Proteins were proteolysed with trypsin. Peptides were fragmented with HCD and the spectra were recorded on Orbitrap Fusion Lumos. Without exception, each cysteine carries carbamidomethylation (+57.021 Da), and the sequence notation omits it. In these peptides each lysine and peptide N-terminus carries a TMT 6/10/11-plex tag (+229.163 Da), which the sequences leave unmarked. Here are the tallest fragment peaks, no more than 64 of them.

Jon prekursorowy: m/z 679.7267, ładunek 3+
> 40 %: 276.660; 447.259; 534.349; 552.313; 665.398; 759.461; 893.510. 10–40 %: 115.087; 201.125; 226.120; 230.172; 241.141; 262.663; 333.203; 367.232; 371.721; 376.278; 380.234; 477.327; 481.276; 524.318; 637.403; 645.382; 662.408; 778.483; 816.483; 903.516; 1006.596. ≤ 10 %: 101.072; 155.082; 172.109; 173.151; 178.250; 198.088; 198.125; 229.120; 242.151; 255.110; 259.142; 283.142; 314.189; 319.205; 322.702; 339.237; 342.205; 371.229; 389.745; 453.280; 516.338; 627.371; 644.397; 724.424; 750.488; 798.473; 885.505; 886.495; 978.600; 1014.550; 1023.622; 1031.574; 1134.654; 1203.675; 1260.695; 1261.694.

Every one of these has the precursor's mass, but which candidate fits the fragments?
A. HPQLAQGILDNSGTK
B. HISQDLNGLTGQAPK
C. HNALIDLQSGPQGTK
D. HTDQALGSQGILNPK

Option C, HNALIDLQSGPQGTK. Matched b and y ions stand at 6 for A, 2 for B, 22 for C and 2 for D.

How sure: 0.99
Explained peaks: 101.072 = imm. Q, 155.082 = int(GP), 198.125 = int(PQ-CO), 201.125 = int(ID-CO), 226.120 = int(PQ), 229.120 = int(ID), 230.172 = tag ion, 241.141 = b2 2+, 242.151 = int(LQ), 276.660 = b3 2+, 283.142 = int(GPQ), 322.702 = y4-H2O 2+, 333.203 = b4 2+, 339.237 = a1, 342.205 = int(LID), 367.232 = b1, 371.229 = y5-H2O 2+, 371.721 = y5-NH3 2+, 376.278 = y1, 380.234 = y5 2+, 389.745 = b5 2+, 447.259 = b6 2+, 453.280 = a2, 477.327 = y2, 481.276 = b2, 516.338 = y3-H2O, 524.318 = a3, 534.349 = y3, 552.313 = b3, 637.403 = a4, 644.397 = y4-H2O, 645.382 = y4-NH3, 662.408 = y4, 665.398 = b4, 750.488 = a5, 759.461 = y5, 778.483 = b5, 798.473 = y6-H2O, 816.483 = y6, 885.505 = y7-H2O, 886.495 = y7-NH3, 893.510 = b6, 903.516 = y7, 978.600 = a7, 1006.596 = b7, 1014.550 = y8-NH3, 1031.574 = y8, 1134.654 = b8, 1203.675 = b9-H2O, 1260.695 = b10-H2O, 1261.694 = b10-NH3